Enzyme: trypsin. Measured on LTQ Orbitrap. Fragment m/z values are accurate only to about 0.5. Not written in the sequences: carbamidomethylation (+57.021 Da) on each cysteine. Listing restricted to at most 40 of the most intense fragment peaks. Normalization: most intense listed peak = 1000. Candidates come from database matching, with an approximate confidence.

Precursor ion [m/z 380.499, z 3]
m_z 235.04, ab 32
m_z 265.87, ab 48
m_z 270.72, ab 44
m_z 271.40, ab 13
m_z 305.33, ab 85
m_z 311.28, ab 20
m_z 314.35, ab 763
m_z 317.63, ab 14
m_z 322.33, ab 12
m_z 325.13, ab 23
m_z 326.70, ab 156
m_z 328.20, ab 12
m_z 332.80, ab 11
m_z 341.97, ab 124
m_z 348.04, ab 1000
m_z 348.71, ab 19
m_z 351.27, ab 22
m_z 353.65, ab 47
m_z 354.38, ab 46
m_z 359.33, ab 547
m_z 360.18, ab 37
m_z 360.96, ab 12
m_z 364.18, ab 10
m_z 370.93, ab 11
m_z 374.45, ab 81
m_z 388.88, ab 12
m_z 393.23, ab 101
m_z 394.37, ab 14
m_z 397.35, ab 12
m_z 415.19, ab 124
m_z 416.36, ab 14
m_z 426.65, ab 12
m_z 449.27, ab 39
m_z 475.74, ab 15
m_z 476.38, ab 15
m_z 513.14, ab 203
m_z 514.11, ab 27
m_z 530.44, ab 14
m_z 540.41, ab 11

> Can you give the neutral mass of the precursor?
1138.475 Da, the result of (m/z minus 1.00728) times 3.

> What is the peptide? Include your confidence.
  (+42.01)-M(+15.99)RS(+79.97)PHAFR (prob. 99%)

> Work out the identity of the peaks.
393.23 → y3
314.35 → y5++
513.14 → b3
415.19 → b3-H3PO4
325.13 → b5-H3PO4++
348.04 → p-H3PO4+++
394.37 → y3 M+1
416.36 → b3-H3PO4 M+1
514.11 → b3 M+1